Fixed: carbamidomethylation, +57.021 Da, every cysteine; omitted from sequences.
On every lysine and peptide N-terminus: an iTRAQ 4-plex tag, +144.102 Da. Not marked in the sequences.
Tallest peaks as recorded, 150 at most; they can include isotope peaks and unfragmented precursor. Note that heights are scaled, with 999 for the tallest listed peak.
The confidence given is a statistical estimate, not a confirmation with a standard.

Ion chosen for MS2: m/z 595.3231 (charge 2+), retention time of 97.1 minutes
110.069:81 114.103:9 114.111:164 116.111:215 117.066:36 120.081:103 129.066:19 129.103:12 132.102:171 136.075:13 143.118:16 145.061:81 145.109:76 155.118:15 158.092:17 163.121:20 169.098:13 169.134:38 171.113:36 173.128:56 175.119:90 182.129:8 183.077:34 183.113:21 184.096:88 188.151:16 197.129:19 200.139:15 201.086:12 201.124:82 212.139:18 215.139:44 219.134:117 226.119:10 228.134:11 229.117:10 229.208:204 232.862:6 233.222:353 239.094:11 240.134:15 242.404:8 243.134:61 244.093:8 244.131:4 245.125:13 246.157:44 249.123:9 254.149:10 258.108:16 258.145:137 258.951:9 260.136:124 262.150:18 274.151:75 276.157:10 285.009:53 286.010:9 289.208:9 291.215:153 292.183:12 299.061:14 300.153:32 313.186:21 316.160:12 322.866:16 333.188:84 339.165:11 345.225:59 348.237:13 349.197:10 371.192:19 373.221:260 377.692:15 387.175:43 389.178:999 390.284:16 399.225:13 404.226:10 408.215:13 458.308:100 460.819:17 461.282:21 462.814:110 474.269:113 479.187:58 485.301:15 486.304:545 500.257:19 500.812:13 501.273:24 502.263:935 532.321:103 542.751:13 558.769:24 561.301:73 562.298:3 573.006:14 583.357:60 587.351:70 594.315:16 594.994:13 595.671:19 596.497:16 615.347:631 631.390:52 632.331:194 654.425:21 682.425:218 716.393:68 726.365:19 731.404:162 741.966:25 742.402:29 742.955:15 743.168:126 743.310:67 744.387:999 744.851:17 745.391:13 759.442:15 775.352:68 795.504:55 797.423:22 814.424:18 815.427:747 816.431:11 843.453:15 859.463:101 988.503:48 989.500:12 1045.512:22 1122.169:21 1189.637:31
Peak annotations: 389.178 (b(2)+), 744.387 (b(5)+), 502.263 (b(3)+), 815.427 (b(6)+), 615.347 (b(4)+), 116.111 (tag reporter), 132.102 (y(1)+), 114.111 (tag reporter), 258.145 (y(3)-H2O+), 219.134 (y(2)+), 474.269 (a(3)+), 201.124 (y(2)-H2O+), 145.061 (internal GS), 145.109 (cleaved tag), 274.151 (b(1)+), 587.351 (a(4)+), 716.393 (a(5)+), 243.134 (internal LE), 215.139 (internal LE-CO), 246.157 (a(1)+), 171.113 (internal AV), 117.066 (internal GS-CO), 183.077 (internal EA-H2O), 300.153 (internal EAV), 1189.637 (precursor+), 797.423 (b(6)-H2O+), 143.118 (internal AV-CO), 745.391 (b(5)+ isotope), 201.086 (internal EA), 228.134 (internal AVG), 816.431 (b(6)+ isotope), 226.119 (internal VGS-H2O), 229.117 (internal DI), 276.157 (y(3)+), 114.103 (tag reporter), 244.131 (internal VGS)
Best candidate: EDILEAVGSL (confidence 99%)
PTMs: only the fixed ones
Elemental formula: C49[13C]3H88N11[15N]O19
Theoretical neutral mass: 1188.6360 Da
Mass error: -3.6 ppm
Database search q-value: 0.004
Organism: Neisseria gonorrhoeae
Precursor neutral mass: 1188.632 Da
Residues whose order the peaks leave open: none

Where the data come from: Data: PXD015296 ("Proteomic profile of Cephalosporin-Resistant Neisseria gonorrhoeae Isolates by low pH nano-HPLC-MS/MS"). Sample from Neisseria gonorrhoeae. Recorded for this sample: material: cells; medium: GC agar; time: 20 h growth; extract: whole-cell lysate, tryptic peptides; itraq channels: reference strain ATCC 49226 (114) and three cephalosporin-resistant clinical isolates (115, 116, 117). Enzymatic digestion was performed using trypsin. The instrument in this experiment was Q Exactive.